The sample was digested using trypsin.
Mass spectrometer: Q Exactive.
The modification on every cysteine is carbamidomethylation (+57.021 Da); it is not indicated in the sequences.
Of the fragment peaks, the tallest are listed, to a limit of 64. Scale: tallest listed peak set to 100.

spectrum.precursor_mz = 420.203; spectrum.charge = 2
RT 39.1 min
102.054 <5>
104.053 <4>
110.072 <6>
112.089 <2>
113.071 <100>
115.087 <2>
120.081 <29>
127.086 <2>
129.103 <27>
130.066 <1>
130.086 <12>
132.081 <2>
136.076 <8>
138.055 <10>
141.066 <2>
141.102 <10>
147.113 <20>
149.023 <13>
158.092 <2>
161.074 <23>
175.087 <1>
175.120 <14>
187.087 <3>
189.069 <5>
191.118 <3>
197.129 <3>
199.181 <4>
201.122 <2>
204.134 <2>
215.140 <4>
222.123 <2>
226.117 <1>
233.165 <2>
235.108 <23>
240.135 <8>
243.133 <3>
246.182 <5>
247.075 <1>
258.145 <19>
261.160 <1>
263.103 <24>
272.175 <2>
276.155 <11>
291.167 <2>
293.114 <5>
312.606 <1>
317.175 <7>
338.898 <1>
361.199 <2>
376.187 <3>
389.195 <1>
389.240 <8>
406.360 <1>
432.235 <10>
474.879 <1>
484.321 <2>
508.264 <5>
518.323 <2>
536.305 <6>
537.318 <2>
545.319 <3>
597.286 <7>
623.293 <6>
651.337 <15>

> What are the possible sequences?
GMDFLEK
ID confidence: 99%

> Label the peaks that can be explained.
120.081: F immonium, 129.103: y1-H2O+, 161.074: a2+, 147.113: y1+, 258.145: y2-H2O+, 651.337: y5+, 130.086: y1-NH3+, 276.155: y2+, 389.240: y3+, 536.305: y4+, 102.054: E immonium, 189.069: b2+, 104.053: M immonium, 376.187: int DFL

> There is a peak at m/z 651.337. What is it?
For m/z 651.337, the assignment is y5+: the last 5 residues (DFLEK), charge 1+.

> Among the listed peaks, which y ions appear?
y1, y2, y3, y4 and y5.

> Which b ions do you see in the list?
b2.

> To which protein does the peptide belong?
LD-carboxypeptidase (TPE_1744, S6A0J7, Treponema pedis), residues 47 to 53.